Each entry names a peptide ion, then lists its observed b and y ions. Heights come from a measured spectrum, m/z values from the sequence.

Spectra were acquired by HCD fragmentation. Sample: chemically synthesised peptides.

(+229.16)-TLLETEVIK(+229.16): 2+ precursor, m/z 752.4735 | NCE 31
```
331.218=50.0 [b1]
376.276=100.0 [y1]
444.302=57.0 [b2]
489.360=50.0 [y2]
557.386=57.0 [b3]
588.428=38.0 [y3]
686.429=66.0 [b4]
717.471=31.0 [y4]
787.476=24.0 [b5]
818.518=53.0 [y5]
916.519=54.0 [b6]
947.561=54.0 [y6]
1015.587=55.0 [b7]
1060.645=46.0 [y7]
1128.671=43.0 [b8]
1173.729=42.0 [y8]
```

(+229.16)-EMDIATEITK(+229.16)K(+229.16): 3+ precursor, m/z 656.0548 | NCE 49
```
359.213=49.0 [b1]
367.270=1.0 [y2^2]
376.276=30.0 [y1]
417.794=2.0 [y3^2]
474.336=3.0 [y4^2]
490.253=14.0 [b2]
605.280=100.0 [b3]
718.364=17.0 [b4]
733.534=4.0 [y2]
789.401=13.0 [b5]
834.581=5.0 [y3]
890.449=4.0 [b6]
947.665=2.0 [y4]
1019.492=5.0 [b7]
1076.708=1.0 [y5]
1132.576=1.0 [b8]
1248.793=2.0 [y7]
```

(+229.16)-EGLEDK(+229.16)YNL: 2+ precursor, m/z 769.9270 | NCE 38
```
246.145=2.0 [y2]
359.213=45.0 [b1]
416.234=25.0 [b2]
529.318=20.0 [b3]
565.827=34.0 [b6^2]
647.358=24.0 [b7^2]
658.361=25.0 [b4]
704.380=49.0 [b8^2]
766.466=74.0 [y4]
773.388=100.0 [b5]
881.493=18.0 [y5]
1010.536=11.0 [y6]
1123.620=4.0 [y7]
1180.641=26.0 [y8]
```